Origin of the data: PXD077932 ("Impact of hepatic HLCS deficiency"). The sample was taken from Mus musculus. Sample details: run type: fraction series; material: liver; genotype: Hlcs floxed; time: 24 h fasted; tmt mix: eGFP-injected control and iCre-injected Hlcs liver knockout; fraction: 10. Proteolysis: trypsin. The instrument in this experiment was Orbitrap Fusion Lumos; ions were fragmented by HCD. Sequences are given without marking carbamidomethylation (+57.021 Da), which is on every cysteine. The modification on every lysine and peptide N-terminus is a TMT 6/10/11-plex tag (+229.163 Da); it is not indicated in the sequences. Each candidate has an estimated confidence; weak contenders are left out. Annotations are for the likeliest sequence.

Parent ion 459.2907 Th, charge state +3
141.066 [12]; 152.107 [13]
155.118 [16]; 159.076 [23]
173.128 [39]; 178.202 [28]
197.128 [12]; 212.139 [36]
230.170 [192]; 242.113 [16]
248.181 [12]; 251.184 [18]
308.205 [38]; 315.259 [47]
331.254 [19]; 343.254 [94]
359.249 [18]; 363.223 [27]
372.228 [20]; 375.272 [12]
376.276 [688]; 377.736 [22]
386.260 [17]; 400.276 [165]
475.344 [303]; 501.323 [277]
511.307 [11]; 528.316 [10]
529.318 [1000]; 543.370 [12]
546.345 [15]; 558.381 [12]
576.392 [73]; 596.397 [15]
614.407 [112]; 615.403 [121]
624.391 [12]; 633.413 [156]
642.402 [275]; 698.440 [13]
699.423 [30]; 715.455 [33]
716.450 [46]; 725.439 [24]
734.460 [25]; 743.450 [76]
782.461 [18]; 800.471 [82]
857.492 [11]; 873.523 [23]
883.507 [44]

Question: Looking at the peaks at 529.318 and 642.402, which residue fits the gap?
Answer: Spacing 113.084 -> leucine or isoleucine (L/I), residue mass 113.084.

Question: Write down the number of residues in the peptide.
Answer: It contains 9 residues.

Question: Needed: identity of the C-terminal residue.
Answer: Lysine, symbol K.

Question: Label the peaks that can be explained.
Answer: 376.28 y1, 475.34 y2, 576.39 y3, 633.41 y4, 734.46 y5, 343.25 b1, 400.28 b2, 529.32 b3, 642.40 b4, 743.45 b5, 800.47 b6, 359.25 y1-NH3, 558.38 y3-H2O, 615.40 y4-H2O, 308.21 y4-H2O 2+, 716.45 y5-H2O, 511.31 b3-H2O, 624.39 b4-H2O, 725.44 b5-H2O, 782.46 b6-H2O, 883.51 b7-H2O, 315.26 a1, 501.32 a3, 614.41 a4, 715.46 a5, 141.07 int. TG-H2O, 159.08 int. TG, 230.17 cleaved tag

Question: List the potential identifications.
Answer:
#1 LGELTGTVK (high, 99%)

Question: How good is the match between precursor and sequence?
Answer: The calculated m/z comes out at 459.2902, for an error of +1.1 ppm.

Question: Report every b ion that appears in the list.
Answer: b1, b2, b3, b4, b5 and b6.